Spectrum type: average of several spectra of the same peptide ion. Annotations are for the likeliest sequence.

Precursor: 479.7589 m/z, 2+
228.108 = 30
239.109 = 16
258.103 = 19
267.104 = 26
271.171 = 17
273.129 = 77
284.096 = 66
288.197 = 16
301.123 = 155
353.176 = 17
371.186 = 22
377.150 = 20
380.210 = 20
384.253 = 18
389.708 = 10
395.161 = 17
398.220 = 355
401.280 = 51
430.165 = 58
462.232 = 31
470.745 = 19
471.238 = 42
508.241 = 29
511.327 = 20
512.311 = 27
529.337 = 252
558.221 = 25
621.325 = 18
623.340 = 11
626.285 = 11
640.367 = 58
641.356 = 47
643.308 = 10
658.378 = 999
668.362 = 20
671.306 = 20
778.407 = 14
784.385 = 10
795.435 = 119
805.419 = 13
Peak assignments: 658.378 (y5), 398.220 (y6++), 529.337 (y4), 301.123 (b2), 795.435 (y6), 273.129 (a2), 430.165 (b3), 640.367 (y5-H2O), 401.280 (y3), 641.356 (y5-NH3), 471.238 (parent-NH3++), 508.241 (int HEQL), 512.311 (y4-NH3), 267.104 (int HE), 558.221 (b4), 371.186 (int EQL), 511.327 (y4-H2O), 671.306 (b5), 377.150 (int HEQ-H2O), 470.745 (parent-H2O++), 258.103 (int EQ), 384.253 (y3-NH3), 395.161 (int HEQ), 271.171 (y2-NH3), 353.176 (int EQL-H2O), 288.197 (y2), 239.109 (int HE-CO), 778.407 (y6-NH3), 389.708 (y6-NH3++), 643.308 (a5), 784.385 (b6)
Assignment: YHEQLLR, 0.99
Theoretical neutral mass: 957.5032 Da
Cleavages seen: 6 of 6
Order taken from the database: none

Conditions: Sample organism: Zea mays. The fragments were produced by CID.